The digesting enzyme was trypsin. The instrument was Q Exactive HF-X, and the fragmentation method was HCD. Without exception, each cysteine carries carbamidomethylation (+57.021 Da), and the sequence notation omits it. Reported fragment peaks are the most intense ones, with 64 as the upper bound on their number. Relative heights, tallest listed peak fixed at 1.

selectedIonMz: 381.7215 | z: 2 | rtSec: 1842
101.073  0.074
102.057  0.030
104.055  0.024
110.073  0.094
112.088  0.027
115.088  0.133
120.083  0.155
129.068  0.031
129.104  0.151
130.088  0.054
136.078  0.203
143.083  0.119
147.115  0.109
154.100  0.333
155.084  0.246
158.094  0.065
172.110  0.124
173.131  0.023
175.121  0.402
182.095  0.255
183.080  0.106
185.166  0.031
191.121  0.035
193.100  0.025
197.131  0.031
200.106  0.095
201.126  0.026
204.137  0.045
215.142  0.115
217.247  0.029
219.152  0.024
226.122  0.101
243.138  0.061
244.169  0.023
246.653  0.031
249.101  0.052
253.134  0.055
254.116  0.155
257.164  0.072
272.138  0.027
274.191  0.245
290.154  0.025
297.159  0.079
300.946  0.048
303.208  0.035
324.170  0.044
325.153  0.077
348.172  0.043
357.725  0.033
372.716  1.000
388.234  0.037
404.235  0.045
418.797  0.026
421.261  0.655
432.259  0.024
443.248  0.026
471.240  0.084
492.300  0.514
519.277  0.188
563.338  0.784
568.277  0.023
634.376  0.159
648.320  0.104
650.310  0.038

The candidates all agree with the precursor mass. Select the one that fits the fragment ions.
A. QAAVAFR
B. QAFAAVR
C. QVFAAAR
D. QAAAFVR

QAAAFVR, labeled D.

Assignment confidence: almost certain
Peaks accounted for:
372.716: precursor-18(2+)
563.338: y5
421.261: y3
492.300: y4
175.121: y1
182.095: b2-18
274.191: y2
634.376: y6
120.083: immonium F
254.116: b3-17
115.088: internal AA-28
172.110: a2
143.083: internal AA
183.080: b2-17
200.106: b2
471.240: b5-18
325.153: b4-17
101.073: a1
257.164: y2-17
158.094: y1-17
253.134: b3-18
404.235: y3-17
324.170: b4-18
246.653: y4(2+)
112.088: immonium R-17
290.154: internal AAF